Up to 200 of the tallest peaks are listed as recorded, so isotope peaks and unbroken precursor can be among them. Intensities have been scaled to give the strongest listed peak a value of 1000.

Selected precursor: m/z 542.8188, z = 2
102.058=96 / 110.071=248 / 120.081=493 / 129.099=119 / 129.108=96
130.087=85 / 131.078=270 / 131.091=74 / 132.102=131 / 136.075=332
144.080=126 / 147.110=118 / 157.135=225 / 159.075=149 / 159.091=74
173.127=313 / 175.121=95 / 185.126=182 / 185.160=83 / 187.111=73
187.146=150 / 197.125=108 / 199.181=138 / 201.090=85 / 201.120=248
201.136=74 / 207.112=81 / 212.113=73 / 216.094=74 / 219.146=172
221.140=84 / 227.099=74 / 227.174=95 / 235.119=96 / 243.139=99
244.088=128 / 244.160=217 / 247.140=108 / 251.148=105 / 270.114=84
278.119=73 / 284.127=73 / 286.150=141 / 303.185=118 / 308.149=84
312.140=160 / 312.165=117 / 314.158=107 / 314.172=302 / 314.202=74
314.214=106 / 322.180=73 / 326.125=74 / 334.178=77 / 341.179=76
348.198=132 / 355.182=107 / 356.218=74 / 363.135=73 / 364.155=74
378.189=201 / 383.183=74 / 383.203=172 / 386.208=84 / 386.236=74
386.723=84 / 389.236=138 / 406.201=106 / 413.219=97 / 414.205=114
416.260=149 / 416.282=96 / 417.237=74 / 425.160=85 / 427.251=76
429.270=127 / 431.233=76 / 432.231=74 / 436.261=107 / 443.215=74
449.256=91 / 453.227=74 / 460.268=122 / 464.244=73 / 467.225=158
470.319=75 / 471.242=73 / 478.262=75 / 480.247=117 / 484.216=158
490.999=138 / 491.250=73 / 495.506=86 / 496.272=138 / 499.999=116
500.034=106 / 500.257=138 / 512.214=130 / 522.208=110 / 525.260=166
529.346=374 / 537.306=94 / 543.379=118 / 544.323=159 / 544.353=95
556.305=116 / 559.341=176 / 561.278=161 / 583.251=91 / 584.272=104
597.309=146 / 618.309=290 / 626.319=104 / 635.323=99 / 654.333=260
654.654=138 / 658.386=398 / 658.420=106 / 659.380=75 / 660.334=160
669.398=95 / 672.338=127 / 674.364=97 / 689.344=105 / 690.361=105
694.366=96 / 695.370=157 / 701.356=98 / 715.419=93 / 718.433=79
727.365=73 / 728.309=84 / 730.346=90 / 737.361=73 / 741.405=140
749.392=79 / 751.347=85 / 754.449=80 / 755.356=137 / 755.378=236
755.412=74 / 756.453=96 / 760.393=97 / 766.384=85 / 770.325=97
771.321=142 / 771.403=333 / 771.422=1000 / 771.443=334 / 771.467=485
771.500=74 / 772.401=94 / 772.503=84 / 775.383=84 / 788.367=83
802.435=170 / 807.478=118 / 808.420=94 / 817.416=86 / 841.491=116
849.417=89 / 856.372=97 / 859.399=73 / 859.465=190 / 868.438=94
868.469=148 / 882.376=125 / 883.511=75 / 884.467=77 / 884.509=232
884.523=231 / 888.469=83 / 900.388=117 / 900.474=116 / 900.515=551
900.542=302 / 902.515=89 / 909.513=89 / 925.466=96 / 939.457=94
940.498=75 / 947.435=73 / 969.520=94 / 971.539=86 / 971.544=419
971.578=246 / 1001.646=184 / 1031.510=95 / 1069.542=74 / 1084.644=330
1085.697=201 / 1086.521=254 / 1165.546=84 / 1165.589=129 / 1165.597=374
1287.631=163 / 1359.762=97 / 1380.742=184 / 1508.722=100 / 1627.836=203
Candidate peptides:
1) IAELELLQR	confident
Backbone bonds with an ion: 7 of 8
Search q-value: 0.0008
What each peak is:
mz,ion
900.515,y7
771.467,y6
971.544,y8
658.386,y5
529.346,y4
314.172,b3
157.135,a2
185.126,b2
416.260,y3
286.150,y2-NH3
556.305,b5
175.121,y1
754.449,y6-NH3
427.251,b4
386.236,y6²⁺

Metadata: Taxon: Schistosoma haematobium. Sample details: strain: Egyptian strain. The proteins underwent trypsin digestion. The instrument used was TripleTOF 5600.